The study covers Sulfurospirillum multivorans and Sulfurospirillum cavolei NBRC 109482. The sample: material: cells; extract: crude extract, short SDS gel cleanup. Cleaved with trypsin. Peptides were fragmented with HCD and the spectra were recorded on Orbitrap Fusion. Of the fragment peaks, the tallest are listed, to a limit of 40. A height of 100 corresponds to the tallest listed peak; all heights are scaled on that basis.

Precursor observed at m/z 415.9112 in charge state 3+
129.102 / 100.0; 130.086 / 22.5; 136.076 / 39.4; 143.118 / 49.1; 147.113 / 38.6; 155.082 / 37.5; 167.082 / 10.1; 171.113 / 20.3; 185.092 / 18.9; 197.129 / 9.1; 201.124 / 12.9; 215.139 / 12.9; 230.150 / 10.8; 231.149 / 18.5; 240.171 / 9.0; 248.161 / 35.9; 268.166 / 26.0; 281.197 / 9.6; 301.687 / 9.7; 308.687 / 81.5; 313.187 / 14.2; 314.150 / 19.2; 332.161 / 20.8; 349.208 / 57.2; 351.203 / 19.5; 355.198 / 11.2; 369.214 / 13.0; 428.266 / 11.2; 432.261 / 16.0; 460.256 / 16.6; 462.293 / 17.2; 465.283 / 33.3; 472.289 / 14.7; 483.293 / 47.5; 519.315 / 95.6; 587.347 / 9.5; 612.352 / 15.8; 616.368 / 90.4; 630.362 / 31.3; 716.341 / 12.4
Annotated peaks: {"147.113": "y1", "248.161": "y2", "349.208": "y3", "462.293": "y4", "519.315": "y5", "616.368": "y6", "308.687": "y6++", "171.113": "b2", "483.293": "b5", "630.362": "b6", "129.102": "y1-H2O", "130.086": "y1-NH3", "230.150": "y2-H2O", "281.197": "b3-H2O", "465.283": "b5-H2O", "612.352": "b6-H2O", "143.118": "a2", "155.082": "internal PG", "167.082": "internal PS-H2O", "185.092": "internal PS", "197.129": "internal IT-H2O", "215.139": "internal IT", "268.166": "internal PGI", "313.187": "internal KPS", "314.150": "internal PSF-H2O", "332.161": "internal PSF", "369.214": "internal PGIT", "460.256": "internal KPSF"}
Call: GLKPSFPGITTK
Estimated confidence: 99%
Calculated mass: 1244.7129 Da
Precursor error: -0.9 ppm
Matched intensity: 84%
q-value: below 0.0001
Protein match: Glutamate synthase [NADPH] small chain (gltD, A0AA86AK23)
Measured neutral mass: 1244.712 Da